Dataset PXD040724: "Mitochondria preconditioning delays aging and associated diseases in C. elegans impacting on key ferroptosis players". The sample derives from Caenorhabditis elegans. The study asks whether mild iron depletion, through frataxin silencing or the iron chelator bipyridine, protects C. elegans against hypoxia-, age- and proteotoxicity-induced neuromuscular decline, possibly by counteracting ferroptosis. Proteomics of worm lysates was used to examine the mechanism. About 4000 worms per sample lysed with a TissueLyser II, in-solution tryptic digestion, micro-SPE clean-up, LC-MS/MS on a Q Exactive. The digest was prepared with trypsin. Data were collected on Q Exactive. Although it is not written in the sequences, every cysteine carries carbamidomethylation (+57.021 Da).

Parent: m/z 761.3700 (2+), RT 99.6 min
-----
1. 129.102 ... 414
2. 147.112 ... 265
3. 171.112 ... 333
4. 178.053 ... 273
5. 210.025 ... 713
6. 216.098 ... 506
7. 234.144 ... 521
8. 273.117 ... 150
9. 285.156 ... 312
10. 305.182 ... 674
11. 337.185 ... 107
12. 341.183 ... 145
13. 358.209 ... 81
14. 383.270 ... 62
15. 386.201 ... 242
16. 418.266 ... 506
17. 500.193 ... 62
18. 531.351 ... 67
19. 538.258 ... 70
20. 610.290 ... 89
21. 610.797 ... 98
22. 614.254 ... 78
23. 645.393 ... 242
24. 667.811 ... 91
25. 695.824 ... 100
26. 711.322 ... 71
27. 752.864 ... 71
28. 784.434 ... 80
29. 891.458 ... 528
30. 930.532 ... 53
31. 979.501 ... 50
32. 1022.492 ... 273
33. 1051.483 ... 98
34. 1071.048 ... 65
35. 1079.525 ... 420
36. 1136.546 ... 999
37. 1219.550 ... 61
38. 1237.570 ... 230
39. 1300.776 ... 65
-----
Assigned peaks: 147.11 y1, 234.14 y2, 305.18 y3, 418.27 y4, 531.35 y5, 645.39 y6, 891.46 y8, 1022.49 y9, 1079.53 y10, 1136.55 y11, 171.11 b2, 285.16 b3, 386.20 b4, 129.10 y1-H2O, 610.29 y12-H2O^2, 667.81 y13-NH3^2, 695.82 y14-H2O^2, 614.25 b7-NH3, 358.21 a4, 752.86 precursor-NH3^2, 216.10 int NT, 273.12 int GNT, 610.80 y12-H2O^2 M+1
Suggested sequence: IGNTGGMMDNILASK
Chance of being right: 99%
Mods: none
Calculated monoisotopic mass: 1520.7327 Da
Explained intensity: 76%
Bonds covered: 12 of 14
Neutral mass: 1520.725 Da
Residues whose order the peaks leave open: I1-G2, M8-D9